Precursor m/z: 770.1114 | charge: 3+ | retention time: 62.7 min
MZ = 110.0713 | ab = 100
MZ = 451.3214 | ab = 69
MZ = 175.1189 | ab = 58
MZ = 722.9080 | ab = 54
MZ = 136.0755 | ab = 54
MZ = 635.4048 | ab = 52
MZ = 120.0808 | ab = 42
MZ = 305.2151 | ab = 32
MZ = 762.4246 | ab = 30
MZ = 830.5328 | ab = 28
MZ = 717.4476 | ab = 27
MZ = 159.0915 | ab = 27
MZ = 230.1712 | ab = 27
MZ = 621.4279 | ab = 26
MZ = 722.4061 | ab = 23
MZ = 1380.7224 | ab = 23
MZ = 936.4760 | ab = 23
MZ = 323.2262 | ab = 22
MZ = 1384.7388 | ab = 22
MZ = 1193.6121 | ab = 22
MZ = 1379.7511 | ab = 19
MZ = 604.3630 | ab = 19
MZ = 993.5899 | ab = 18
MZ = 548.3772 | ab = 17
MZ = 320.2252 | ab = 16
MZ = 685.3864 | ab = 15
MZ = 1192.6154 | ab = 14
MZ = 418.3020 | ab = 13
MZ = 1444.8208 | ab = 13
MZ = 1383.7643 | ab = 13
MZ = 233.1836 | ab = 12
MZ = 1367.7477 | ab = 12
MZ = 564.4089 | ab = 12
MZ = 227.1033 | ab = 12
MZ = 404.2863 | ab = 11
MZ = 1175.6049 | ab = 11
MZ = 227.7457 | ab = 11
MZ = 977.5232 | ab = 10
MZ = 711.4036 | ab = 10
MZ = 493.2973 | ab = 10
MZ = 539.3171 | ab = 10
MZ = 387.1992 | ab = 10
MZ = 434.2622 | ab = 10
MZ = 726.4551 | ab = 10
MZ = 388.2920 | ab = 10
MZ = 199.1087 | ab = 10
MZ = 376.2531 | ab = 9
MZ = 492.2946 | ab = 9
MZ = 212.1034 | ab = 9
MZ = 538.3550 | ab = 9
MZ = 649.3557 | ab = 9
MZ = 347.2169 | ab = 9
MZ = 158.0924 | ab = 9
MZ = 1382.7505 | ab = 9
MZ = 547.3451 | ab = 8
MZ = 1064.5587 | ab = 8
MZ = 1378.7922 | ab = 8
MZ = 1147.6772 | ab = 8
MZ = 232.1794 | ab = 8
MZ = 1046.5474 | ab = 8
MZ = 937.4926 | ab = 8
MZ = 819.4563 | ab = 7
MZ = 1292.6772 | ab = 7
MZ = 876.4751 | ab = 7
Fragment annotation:
mz,ion
451.3214,y1 +K(tmtpro)
564.4089,y2 +L
621.4279,y3 +G
539.3171,y7++
434.2622,b1 +(tmtpro)-E
604.3630,b3 +GL
717.4476,b4 +L
830.5328,b5 +L
993.5899,b6 +Y
110.0713,H immonium
136.0755,Y immonium
305.2151,tag ion
Sequence: (tmtpro)-EGLLLYHTENNVGLK(tmtpro) - 99%
PTMs: a TMTpro tag on the N-terminus and a TMTpro tag on K15
Chemical formula: C92[13C]14H172N22[15N]4O30
Calculated monoisotopic mass: 2307.3084 Da
Precursor error: +1.7 ppm
Measured neutral mass: 2307.312 Da

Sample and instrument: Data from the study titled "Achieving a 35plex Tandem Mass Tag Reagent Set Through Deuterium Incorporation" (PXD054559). The sample was sourced from Homo sapiens. The proteins were cleaved with trypsin. Method used for fragmentation: HCD.